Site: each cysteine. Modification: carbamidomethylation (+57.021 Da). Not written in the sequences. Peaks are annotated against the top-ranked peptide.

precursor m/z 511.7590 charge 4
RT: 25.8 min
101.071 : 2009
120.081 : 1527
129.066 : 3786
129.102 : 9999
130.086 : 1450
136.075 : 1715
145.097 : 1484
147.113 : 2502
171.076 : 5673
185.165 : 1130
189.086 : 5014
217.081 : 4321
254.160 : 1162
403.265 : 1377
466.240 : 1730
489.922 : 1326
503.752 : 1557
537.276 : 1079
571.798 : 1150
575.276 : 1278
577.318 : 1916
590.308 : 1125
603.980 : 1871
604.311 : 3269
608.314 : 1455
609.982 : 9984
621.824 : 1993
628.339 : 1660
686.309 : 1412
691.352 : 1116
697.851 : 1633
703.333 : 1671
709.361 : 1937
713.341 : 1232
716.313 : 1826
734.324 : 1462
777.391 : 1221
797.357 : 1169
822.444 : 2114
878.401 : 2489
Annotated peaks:
  129.10 y1-H2O
  609.98 y16^3+
  189.09 a2
  217.08 b2
  147.11 y1
  878.40 y7
  101.07 immonium Q
  466.24 DPRP internal
  503.75 y8^2+
  608.31 PRPDAA internal
  130.09 y1-NH3
  403.27 y3
  537.28 PRPDA internal
Best hit: TDPRPDAATIKNDMDKQK [fairly confident]
Molecular formula: C84H142N26O31S
Monoisotopic mass: 2043.0055 Da
Precursor mass error: +0.7 ppm
Bonds covered: 5 of 17
Protein match: Tripeptidyl-peptidase 2 (TPP2, P29144)
Residues: 1100-1117
Organism: Homo sapiens
Measured neutral mass: 2043.007 Da

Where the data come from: Organism(s): Homo sapiens. Recorded for this sample: material: ejaculated spermatozoa. Enzyme: trypsin. Fragmentation mode: HCD.